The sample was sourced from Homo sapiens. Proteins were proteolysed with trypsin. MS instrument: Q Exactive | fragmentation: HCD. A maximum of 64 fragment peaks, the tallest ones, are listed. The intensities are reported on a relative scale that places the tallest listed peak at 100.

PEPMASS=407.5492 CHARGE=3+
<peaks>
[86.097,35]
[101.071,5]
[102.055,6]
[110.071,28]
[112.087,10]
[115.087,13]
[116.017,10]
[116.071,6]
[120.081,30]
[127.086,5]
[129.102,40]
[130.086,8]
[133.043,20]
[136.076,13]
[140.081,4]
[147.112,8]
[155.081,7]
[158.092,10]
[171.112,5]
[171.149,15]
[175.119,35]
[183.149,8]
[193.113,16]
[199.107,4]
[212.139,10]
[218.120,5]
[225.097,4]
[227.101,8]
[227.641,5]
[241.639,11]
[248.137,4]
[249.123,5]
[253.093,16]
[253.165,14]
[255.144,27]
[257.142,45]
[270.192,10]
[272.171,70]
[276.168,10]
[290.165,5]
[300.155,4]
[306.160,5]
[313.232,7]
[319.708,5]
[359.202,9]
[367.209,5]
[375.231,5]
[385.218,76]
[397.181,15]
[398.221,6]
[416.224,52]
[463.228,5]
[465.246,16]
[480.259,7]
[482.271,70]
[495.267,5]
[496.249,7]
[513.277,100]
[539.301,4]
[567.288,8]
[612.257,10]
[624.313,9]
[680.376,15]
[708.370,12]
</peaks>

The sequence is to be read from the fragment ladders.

The neutral mass is 1219.626 Da for the 3+ precursor at m/z 407.5492.

y series, read from the C-terminus, beginning at water plus a proton (19.018):
y1 175.119: +156.101 = R
y2 272.171: +97.052 = P
y3 359.202: +87.031 = S
y4 416.224: +57.022 = G
y5 513.277: +97.053 = P
Spacing between the final y ion and MH+: 707.36 = an unresolved gap

With a proton (1.007) as the starting point, the b ladder from the N-terminus reads:
b2 270.192: +269.185 = a mass that would fit L/I + R
b3 385.218: +115.026 = D
b4 482.271: +97.053 = P
b6 708.370: +226.099 = a mass that would fit E + P

Result: [269.185]DP[226.099]PGSPR, incomplete where a mass is shown.

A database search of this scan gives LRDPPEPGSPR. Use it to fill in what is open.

269.185 = LR (calculated 269.185)
226.099 = PE (calculated 226.095)
Peptide mass: 1219.631 Da (calculated).

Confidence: 0.99
Identified fragments: 175.119 (y1+); 272.171 (y2+); 359.202 (y3+); 416.224 (y4+); 513.277 (y5+); 257.142 (y5++); 270.192 (b2+); 385.218 (b3+); 193.113 (b3++); 482.271 (b4+); 241.639 (b4++); 290.165 (b5++); 708.370 (b6+); 158.092 (y1-NH3+); 255.144 (y2-NH3+); 495.267 (y5-H2O+); 496.249 (y5-NH3+); 248.137 (y5-H2O++); 624.313 (y6-H2O+); 253.165 (b2-NH3+); 127.086 (b2-NH3++); 367.209 (b3-H2O+); 465.246 (b4-NH3+); 680.376 (a6+); 155.081 (internal PG); 199.107 (internal PE-CO); 227.101 (internal PE); 86.097 (imm L/I); 102.055 (imm E); 112.087 (imm R-NH3)